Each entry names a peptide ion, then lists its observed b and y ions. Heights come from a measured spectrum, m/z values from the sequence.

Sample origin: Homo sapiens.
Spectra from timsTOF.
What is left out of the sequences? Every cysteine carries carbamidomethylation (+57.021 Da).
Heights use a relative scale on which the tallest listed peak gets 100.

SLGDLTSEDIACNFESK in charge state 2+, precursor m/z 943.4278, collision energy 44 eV
1400.600 <57> <y12>
1299.552 <46> <y11>
1083.478 <32> <y9>
968.451 <61> <y8>
855.367 <71> <y7>
803.378 <61> <b8>
587.304 <69> <b6>
510.256 <10> <y4>
486.256 <100> <b5>
373.172 <62> <b4>

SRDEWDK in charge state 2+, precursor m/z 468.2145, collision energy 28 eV
789.316 <100> <b6>
692.289 <38> <y5>
674.289 <28> <b5>
577.262 <34> <y4>
488.210 <36> <b4>
448.219 <30> <y3>
359.167 <28> <b3>
262.140 <32> <y2>

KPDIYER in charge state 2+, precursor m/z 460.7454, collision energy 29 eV
792.389 <100> <y6>
746.372 <26> <b6>
695.336 <29> <y5>
580.309 <71> <y4>
467.225 <17> <y3>
341.182 <41> <b3>
304.162 <76> <y2>

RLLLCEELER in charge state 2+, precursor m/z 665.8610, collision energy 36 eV
1174.614 <43> <y9>
1156.603 <81> <b9>
1061.530 <23> <y8>
948.445 <11> <y7>
914.476 <58> <b7>
835.361 <100> <y6>
785.434 <66> <b6>
546.288 <83> <y4>
417.246 <49> <y3>